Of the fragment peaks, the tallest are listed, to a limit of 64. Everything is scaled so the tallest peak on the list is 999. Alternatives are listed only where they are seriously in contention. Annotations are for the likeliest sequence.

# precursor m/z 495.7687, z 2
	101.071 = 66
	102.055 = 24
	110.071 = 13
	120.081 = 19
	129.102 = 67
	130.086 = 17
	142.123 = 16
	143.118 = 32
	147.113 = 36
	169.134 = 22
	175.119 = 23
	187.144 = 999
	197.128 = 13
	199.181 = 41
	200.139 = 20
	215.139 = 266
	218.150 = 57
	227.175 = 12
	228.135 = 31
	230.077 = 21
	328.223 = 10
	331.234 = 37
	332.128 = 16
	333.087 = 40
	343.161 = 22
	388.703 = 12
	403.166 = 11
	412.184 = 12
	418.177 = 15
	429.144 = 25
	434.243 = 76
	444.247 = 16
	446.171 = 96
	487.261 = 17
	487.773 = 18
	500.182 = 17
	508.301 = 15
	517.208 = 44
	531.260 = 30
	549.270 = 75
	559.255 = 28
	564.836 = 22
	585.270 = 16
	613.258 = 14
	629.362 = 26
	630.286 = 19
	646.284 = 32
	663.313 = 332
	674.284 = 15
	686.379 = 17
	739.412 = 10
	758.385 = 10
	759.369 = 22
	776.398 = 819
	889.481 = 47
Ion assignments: y1-H2O (129.102), y1-NH3 (130.086), y1 (147.113), a2 (187.144), b2-H2O (197.128), int. LL-CO (199.181), y2-H2O (200.139), b2 (215.139), y2 (218.150), int. LL (227.175), int. LN (228.135), int. ND (230.077), b3 (328.223), y3 (331.234), int. DCL (332.128), int. NDC (333.087), int. LND (343.161), y7 2+ (388.703), int. DCLA (403.166), y4 (434.243), int. LNDC (446.171), y5-H2O (531.260), y5 (549.270), y6-NH3 (646.284), y6 (663.313), y7-H2O (758.385), y7-NH3 (759.369), y7 (776.398), y8 (889.481)
Potential peptides:
  TLLNDCLAK (confidence 99%)
Modifications: none
Formula: C42H75N11O14S
Monoisotopic mass: 989.5216 Da
Intensity explained: 85%
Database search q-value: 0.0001
Protein: Sel1 domain protein repeat-containing protein (Amuc_2163, B2UPU2)
Protein's organism: Akkermansia muciniphila
Order not shown by the fragments: none

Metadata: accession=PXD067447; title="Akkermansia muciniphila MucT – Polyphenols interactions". The sample was sourced from Akkermansia muciniphila ATCC BAA-835. The sample: strain: MucT (ATCC BAA-835); material: cells; medium: basal medium; treatment: vehicle control; time: 21 h. The peptides come from proteins digested with trypsin. Mass spectrometer: Orbitrap Exploris 480. Fragmentation method: HCD.